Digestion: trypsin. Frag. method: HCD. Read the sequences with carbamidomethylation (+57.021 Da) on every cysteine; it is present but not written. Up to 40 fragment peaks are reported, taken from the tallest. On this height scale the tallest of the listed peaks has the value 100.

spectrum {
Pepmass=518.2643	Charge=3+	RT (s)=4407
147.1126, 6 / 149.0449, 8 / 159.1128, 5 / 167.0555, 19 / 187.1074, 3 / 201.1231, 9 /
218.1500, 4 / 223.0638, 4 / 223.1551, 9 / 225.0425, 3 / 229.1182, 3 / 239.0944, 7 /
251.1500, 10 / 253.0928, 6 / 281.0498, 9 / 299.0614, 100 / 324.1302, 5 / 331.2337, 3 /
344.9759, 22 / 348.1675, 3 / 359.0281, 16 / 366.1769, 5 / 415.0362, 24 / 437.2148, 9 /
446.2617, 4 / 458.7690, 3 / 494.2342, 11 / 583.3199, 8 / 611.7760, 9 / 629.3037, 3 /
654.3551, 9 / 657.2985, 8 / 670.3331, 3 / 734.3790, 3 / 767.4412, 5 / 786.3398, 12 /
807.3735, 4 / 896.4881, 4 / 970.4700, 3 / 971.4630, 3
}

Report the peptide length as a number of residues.
A total of 14 residues.

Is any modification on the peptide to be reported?
No.

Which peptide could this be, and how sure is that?
  HLDAGYELAHDIAK (confidence 0.99)

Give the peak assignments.
m/z 147.1126: y1
m/z 201.1231: y2-NH3
m/z 218.1500: y2
m/z 223.1551: a2
m/z 251.1500: b2
m/z 324.1302: AHD internal
m/z 331.2337: y3
m/z 348.1675: b3-H2O
m/z 366.1769: b3
m/z 437.2148: b4
m/z 446.2617: y4
m/z 494.2342: b5
m/z 583.3199: y5
m/z 611.7760: b11++
m/z 629.3037: a6
m/z 654.3551: y6
m/z 657.2985: b6
m/z 767.4412: y7
m/z 786.3398: b7
m/z 896.4881: y8
m/z 970.4700: b9